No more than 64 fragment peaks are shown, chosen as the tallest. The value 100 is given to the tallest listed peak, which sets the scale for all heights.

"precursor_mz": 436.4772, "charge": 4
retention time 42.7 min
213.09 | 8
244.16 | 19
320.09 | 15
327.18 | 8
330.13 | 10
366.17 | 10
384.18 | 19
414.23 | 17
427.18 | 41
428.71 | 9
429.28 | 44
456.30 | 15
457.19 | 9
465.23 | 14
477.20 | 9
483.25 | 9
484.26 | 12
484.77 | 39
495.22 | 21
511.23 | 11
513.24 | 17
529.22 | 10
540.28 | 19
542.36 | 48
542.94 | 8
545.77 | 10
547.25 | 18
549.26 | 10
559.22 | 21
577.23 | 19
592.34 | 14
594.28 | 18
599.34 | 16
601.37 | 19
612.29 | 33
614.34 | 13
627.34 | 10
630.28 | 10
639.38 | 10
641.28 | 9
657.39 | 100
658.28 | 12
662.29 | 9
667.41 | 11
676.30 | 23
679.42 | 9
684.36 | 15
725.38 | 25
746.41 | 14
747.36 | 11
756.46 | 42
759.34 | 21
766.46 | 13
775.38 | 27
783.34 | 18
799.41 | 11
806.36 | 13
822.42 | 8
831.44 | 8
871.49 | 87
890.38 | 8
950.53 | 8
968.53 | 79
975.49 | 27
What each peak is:
y4	429.28
y5 +I	542.36
y6 +D	657.39
y7 +V	756.46
y8 +D	871.49
y9 +P	968.53
y9(2+)	484.77
y15(2+)	822.42
b6	676.30
y6-H2O	639.38
y9-H2O	950.53
b6-H2O	658.28
GDM(ox) internal	320.09
First choice: VEGDM(ox)KVPDVDIKGPK
Assignment confidence: near certain
Molecular formula: C75H127N19O26S | Precursor error: -7.1 ppm | Organism: Homo sapiens | Stretches of unproven order: E2-K6, K13-K16

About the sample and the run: The biological source of the sample is Homo sapiens. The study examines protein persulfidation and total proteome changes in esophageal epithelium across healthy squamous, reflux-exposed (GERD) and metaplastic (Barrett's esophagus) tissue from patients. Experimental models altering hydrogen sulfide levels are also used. Sample details: material: esophageal biopsy. The protease used was trypsin. Data were collected on timsTOF Pro 2.